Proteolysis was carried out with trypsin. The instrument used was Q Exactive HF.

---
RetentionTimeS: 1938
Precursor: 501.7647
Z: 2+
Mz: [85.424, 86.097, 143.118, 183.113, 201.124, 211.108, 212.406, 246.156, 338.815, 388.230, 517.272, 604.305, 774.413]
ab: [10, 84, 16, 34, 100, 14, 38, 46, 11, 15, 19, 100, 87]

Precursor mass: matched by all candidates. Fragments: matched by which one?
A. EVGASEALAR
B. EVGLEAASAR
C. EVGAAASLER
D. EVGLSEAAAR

The answer is D, EVGLSEAAAR. The matched b and y ions number 2 for A, 3 for B, 1 for C and 5 for D.

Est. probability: 0.99
Peak labels: 86.097 = immonium L/I | 201.124 = a2 | 211.108 = b2-H2O | 246.156 = y2 | 388.230 = y4 | 517.272 = y5 | 604.305 = y6 | 774.413 = y8